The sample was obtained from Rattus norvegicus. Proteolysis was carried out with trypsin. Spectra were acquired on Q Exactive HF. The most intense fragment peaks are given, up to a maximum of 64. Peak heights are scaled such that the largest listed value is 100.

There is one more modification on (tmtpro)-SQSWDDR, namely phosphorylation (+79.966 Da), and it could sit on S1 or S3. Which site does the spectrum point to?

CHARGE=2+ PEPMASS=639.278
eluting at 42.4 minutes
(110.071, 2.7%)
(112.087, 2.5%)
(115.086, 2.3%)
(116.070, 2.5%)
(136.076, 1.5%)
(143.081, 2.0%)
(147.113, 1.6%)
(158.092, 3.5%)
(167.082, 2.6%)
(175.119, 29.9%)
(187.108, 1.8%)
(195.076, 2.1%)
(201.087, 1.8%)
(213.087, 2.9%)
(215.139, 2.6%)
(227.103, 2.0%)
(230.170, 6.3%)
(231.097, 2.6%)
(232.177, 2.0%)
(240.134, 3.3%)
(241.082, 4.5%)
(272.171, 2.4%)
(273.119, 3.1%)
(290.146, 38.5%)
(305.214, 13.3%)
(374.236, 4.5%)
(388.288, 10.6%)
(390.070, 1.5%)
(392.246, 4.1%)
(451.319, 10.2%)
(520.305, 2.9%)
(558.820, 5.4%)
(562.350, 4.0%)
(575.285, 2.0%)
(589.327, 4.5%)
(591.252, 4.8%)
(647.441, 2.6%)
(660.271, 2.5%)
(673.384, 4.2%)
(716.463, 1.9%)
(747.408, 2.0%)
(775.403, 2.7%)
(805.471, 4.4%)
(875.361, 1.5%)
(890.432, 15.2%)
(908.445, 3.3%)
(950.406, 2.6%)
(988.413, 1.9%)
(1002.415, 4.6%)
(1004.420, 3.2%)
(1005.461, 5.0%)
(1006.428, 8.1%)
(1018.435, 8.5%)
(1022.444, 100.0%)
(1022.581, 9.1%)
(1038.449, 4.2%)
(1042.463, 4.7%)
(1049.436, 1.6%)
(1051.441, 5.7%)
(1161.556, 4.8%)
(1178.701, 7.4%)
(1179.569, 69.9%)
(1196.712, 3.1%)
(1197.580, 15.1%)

The peptide is (tmtpro)-SQS(ph)WDDR, with the modification on S3. Modification at S3 explains b1 at 392.246 and b2 at 520.305; modification at S1 does not.

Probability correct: 0.99
Peak identities:
mz,ion
290.15,y2
175.12,y1
890.43,b5-H3PO4
305.21,whole tag
1005.46,b6-H3PO4
591.25,y4
589.33,b3-H3PO4
392.25,b1
158.09,y1-NH3
273.12,y2-NH3
520.31,b2
775.40,b4-H3PO4
112.09,imm. R-NH3
660.27,y5-H3PO4
988.41,b5